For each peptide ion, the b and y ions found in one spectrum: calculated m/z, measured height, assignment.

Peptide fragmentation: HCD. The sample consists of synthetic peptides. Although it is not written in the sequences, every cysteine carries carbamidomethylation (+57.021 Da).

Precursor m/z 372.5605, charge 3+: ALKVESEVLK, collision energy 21
147.113 15 y1
180.136 2 y3++
185.128 11 b2
244.658 1 y4++
260.197 13 y2
271.171 4 b5++
288.174 4 y5++
313.223 1 b3
314.687 2 b6++
359.265 18 y3
379.208 1 b7++
402.229 1 y7++
412.292 4 b4
428.742 1 b8++
466.277 100 y8++
488.308 10 y4
522.819 68 y9++
541.334 6 b5
575.340 17 y5
628.366 4 b6
704.383 10 y6
757.409 5 b7
803.451 22 y7
856.477 1 b8
931.546 1 y8

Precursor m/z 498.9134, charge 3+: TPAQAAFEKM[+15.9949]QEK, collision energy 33
147.113 34 y1
199.108 34 b2
270.145 11 b3
276.155 11 y2
340.176 7 y5++
398.203 7 b4
404.214 7 y3
404.697 5 y6++
469.241 12 b5
478.231 20 y7++
513.750 18 y8++
540.278 17 b6
549.268 41 y9++
551.249 26 y4
613.298 39 y10++
648.816 100 y11++
679.344 25 y5
687.346 3 b7
697.343 35 y12++
808.387 22 y6
816.389 3 b8
955.455 21 y7
1026.492 17 y8
1097.530 19 y9
1225.588 1 y10

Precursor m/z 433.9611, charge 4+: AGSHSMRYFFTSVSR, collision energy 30
129.066 3 b2
175.119 28 y1
224.629 2 y4++
262.151 81 y2
353.157 2 b4
361.219 51 y3
364.169 14 b7++
440.189 2 b5
445.701 33 b8++
448.251 100 y4
506.582 6 y12+++
519.235 63 b9++
520.242 15 b14+++
549.299 25 y5
554.600 2 y14+++
592.769 26 b10++
643.293 7 b11++
647.324 2 y10++
690.840 14 y11++
727.330 2 b7
890.394 8 b8
1037.462 13 b9

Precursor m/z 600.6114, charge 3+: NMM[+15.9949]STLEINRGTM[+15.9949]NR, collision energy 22
175.119 1 y1
246.091 9 b2
393.126 15 b3
432.709 2 y7++
480.158 5 b4
489.251 8 y8++
553.772 20 y9++
594.266 8 y5
610.314 17 y10++
660.838 30 y11++
704.354 100 y12++
777.872 56 y13++
843.392 5 y14++